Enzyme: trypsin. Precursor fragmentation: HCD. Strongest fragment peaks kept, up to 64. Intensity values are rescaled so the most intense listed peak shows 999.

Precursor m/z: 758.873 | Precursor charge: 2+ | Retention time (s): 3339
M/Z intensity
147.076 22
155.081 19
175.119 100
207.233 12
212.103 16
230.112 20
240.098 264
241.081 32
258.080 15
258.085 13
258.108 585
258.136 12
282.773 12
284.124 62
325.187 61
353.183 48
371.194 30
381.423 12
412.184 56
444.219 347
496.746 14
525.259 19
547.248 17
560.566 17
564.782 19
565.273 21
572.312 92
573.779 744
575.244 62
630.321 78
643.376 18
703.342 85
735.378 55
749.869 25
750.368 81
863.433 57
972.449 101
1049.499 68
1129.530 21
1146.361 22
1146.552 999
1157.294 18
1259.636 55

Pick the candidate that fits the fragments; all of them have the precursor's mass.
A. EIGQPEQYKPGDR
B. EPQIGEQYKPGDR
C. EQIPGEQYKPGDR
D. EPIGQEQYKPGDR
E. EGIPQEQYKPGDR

C, which is EQIPGEQYKPGDR. b and y ions matched to peaks: 7 for A, 8 for B, 13 for C, 7 for D and 7 for E.

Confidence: near certain, 99%
Peak identities: int(PG) at 155.081 | y1 at 175.119 | a2 at 230.112 | b2-H2O at 240.098 | b2-NH3 at 241.081 | b2 at 258.108 | int(PGE) at 284.124 | b3-H2O at 353.183 | b3 at 371.194 | int(PGEQ) at 412.184 | y4 at 444.219 | y8++ at 496.746 | y5 at 572.312 | y10++ at 573.779 | int(PGEQY) at 575.244 | y11++ at 630.321 | int(PGEQYK) at 703.342 | y6 at 735.378 | precursor-H2O++ at 749.869 | y7 at 863.433 | y9 at 1049.499 | y10-NH3 at 1129.530 | y10 at 1146.552 | y11 at 1259.636